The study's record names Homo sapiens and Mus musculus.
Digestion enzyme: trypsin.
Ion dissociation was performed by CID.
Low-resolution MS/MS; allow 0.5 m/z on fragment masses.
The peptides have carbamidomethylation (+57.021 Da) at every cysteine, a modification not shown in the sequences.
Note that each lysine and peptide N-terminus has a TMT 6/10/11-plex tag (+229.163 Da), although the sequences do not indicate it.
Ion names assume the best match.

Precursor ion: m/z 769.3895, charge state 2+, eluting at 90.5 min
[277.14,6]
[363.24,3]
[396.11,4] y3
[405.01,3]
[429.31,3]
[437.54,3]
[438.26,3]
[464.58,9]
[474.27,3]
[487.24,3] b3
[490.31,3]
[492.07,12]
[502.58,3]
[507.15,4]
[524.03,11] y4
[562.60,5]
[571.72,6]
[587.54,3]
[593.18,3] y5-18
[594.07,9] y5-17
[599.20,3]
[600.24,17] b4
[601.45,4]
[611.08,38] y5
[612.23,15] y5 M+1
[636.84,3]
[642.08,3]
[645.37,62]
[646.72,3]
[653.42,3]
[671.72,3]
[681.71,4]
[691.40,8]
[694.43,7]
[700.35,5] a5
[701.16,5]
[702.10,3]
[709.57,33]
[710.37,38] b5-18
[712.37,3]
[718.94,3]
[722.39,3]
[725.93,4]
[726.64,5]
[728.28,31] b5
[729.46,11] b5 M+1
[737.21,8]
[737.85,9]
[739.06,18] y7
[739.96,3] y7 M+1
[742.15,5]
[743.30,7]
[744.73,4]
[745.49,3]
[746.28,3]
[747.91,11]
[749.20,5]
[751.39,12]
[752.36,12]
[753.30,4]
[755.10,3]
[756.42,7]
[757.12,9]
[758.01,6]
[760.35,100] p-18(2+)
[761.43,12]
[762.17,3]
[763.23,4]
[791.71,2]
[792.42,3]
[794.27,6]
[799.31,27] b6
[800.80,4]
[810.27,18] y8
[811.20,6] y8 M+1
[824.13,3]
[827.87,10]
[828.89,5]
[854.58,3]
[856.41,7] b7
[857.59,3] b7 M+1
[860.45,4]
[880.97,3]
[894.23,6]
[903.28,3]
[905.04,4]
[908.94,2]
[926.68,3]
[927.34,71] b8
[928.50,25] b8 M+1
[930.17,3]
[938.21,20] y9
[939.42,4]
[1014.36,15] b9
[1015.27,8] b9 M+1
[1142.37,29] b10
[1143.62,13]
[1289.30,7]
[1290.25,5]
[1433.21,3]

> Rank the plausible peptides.
ADALQAGASQFET, firm, 99%

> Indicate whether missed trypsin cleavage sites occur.
Missed sites: 0.